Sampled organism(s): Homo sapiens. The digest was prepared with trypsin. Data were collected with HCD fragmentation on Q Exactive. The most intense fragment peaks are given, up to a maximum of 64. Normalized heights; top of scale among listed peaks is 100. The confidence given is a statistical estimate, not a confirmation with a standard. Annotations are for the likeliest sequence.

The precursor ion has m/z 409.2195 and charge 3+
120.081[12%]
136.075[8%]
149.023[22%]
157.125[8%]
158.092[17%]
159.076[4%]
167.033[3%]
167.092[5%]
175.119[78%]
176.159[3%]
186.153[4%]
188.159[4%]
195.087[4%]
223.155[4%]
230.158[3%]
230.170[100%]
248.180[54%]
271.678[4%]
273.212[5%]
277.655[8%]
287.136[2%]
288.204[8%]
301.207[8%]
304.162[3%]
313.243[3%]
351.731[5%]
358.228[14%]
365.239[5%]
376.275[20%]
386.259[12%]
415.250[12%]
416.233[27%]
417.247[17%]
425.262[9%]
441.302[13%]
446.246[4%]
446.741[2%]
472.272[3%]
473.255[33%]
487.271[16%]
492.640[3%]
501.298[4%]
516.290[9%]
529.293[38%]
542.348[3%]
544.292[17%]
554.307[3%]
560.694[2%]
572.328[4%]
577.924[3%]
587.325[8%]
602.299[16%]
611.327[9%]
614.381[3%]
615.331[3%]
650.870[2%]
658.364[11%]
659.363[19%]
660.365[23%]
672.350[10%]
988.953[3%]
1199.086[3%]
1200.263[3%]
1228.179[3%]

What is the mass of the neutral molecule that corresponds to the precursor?
In daltons, 1224.637, from (m/z − 1.00728) × 3.

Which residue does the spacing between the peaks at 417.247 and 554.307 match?
The gap amounts to 137.060; the matching residue is histidine (H) at residue mass 137.059.

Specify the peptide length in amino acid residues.
Number of residues: 9.

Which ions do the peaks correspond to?
158.092 y1-NH3, 175.119 y1, 230.170 tag ion, 277.655 y4²⁺, 287.136 y2-NH3, 304.162 y2, 358.228 b1, 417.247 y3, 473.255 b2, 544.292 b3, 554.307 y4, 611.327 y5, 615.331 b4, 672.350 b5

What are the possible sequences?
(+229.16)-QDAAGHIER
Match confidence: secure, 99%

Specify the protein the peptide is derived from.
Zinc finger protein 106 (ZNF106, Q9H2Y7), residues 1865 to 1873.

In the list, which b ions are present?
b1, b2, b3, b4 and b5.

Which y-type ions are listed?
y1, y2, y3, y4 and y5.

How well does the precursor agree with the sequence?
Theoretical m/z = 409.2211, thus error = -3.8 ppm.